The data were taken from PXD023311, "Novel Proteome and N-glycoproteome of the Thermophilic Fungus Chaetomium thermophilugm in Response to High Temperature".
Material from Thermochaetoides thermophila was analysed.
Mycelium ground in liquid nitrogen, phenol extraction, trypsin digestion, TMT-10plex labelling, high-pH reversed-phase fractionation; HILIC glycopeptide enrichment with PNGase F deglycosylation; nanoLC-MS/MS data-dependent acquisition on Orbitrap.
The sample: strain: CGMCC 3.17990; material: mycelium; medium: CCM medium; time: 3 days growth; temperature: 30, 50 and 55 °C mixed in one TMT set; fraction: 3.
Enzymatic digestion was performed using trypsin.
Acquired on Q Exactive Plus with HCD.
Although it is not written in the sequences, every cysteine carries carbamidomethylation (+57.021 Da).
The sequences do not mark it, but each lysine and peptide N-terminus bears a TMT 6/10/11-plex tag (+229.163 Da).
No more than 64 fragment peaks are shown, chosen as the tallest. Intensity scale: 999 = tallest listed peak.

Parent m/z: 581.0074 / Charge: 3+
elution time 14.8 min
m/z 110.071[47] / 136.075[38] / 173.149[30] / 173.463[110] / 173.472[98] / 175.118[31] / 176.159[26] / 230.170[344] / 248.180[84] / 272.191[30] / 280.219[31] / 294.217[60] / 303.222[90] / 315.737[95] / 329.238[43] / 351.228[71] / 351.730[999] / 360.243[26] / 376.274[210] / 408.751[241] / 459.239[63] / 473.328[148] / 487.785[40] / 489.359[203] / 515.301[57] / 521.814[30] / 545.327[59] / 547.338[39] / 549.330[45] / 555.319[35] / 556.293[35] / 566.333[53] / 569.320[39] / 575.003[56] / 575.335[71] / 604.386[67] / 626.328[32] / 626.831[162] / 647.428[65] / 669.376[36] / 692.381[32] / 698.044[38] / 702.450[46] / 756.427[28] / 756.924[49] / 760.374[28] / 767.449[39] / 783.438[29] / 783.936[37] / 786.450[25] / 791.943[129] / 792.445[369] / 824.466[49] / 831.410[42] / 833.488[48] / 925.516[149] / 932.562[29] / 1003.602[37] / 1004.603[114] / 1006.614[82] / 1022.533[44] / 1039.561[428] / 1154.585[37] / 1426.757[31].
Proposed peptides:
- KN[Deamidated]NTGYDLK: 99%
PTMs: deamidation on N2
Formula: C69[13C]12H132N15[15N]3O23
Precursor mass error: -1.3 ppm
Explained intensity: 56%
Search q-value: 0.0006
Source protein: D-2-hydroxyglutarate dehydrogenase, mitochondrial (CTHT_0069840, G0SHF5)
Location: 268-276
Organism: Chaetomium thermophilum
Measured neutral mass: 1740.000 Da
Order not fixed by the main ion series: none
Annotated peaks:
m/z 110.071[47] n/a / 136.075[38] Y immonium / 173.149[30] n/a / 173.463[110] n/a / 173.472[98] n/a / 175.118[31] n/a / 176.159[26] n/a / 230.170[344] whole tag / 248.180[84] n/a / 272.191[30] n/a / 280.219[31] n/a / 294.217[60] b1++ / 303.222[90] n/a / 315.737[95] n/a / 329.238[43] n/a / 351.228[71] n/a / 351.730[999] b2++ / 360.243[26] n/a / 376.274[210] y1 / 408.751[241] b3++ / 459.239[63] n/a / 473.328[148] n/a / 487.785[40] b5++ / 489.359[203] y2 / 515.301[57] n/a / 521.814[30] n/a / 545.327[59] n/a / 547.338[39] n/a / 549.330[45] n/a / 555.319[35] n/a / 556.293[35] n/a / 566.333[53] n/a / 569.320[39] b6++ / 575.003[56] parent-H2O+++ / 575.335[71] parent-NH3+++ / 604.386[67] y3 / 626.328[32] n/a / 626.831[162] b7++ / 647.428[65] n/a / 669.376[36] n/a / 692.381[32] n/a / 698.044[38] n/a / 702.450[46] b2 / 756.427[28] n/a / 756.924[49] n/a / 760.374[28] n/a / 767.449[39] y4 / 783.438[29] n/a / 783.936[37] n/a / 786.450[25] n/a / 791.943[129] n/a / 792.445[369] n/a / 824.466[49] y5 / 831.410[42] n/a / 833.488[48] n/a / 925.516[149] y6 / 932.562[29] n/a / 1003.602[37] n/a / 1004.603[114] n/a / 1006.614[82] n/a / 1022.533[44] y7-NH3 / 1039.561[428] y7 / 1154.585[37] y8 / 1426.757[31] n/a.